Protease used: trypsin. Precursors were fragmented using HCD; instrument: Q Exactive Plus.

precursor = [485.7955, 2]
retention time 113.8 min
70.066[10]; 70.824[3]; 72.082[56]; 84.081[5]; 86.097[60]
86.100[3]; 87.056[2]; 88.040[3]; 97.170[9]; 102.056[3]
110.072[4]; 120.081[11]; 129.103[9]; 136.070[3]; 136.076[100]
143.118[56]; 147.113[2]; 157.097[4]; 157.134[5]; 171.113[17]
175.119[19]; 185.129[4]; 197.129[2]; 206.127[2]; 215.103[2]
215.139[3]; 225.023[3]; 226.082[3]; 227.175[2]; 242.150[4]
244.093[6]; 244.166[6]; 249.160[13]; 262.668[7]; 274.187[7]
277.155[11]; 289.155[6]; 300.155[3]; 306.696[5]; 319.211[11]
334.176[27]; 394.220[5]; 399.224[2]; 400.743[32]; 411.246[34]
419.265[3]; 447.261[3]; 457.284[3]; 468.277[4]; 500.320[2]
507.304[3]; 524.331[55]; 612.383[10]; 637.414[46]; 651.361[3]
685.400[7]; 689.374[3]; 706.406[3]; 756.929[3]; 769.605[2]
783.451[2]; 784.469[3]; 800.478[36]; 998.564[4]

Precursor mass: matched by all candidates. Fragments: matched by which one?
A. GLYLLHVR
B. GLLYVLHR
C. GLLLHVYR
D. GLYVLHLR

Option A, GLYLLHVR.

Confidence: 0.99
Fragment assignments: y1 +R 175.119, y2 +V 274.187, y3 +H 411.246, y4 +L 524.331, y4^2 262.668, y5 +L 637.414, y5^2 319.211, y6 +Y 800.478, y6^2 400.743, y7^2 +L 457.284, b2 +GL 171.113, b3 +Y 334.176, b4 +L 447.261, y3-17 394.220, y4-17 507.304, y6-17 783.451, a2 143.118, a4 419.265, int. LL 227.175, int. LY-28 249.160, int. LY 277.155, V immonium 72.082, L/I immonium 86.097, H immonium 110.072, Y immonium 136.076
Apparently also in the isolation window: VGIAIDVVGQAGKPK (3+, m/z 484.62): y1 147.113, b2 157.097, y2 244.166, y5 500.320, y7 685.400, y8 784.469, y10 998.564